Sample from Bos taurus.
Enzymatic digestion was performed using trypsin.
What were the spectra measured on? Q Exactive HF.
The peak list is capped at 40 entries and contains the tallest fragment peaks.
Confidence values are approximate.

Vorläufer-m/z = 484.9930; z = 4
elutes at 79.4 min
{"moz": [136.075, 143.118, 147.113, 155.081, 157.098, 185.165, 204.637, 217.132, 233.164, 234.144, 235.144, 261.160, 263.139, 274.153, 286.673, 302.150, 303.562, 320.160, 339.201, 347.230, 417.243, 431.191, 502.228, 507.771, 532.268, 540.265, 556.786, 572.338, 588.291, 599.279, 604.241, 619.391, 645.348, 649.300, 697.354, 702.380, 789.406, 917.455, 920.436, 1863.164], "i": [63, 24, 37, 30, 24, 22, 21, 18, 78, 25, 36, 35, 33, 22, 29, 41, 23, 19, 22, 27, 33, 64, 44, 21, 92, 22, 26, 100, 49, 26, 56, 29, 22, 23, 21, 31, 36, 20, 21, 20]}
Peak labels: 147.113 y1 +K; 234.144 y2 +S; 347.230 y3 +L; 572.338 y5 +PQ; 286.673 y5(2+); 588.291 y10(2+); 261.160 b2 +FL; 233.164 a2; 302.150 int(PGF); 339.201 int(PQL); 431.191 int(PGFE); 502.228 int(PGFEA); 599.279 int(PGFEAP); 604.241 int(PPFM(ox)D)
Putative peptide: FLPGFEAPPFM(ox)DPQLSK, probability 90%
Modified residues: oxidation on M11 | Calculated monoisotopic mass: 1935.9441 Da | From protein: 4-hydroxyphenylpyruvate dioxygenase (HPD, Q5EA20) | Species: Bos taurus | Observed mass: 1935.943 Da | Order not shown by the fragments: F1-L2, P3-A7, P8-D12, P13-Q14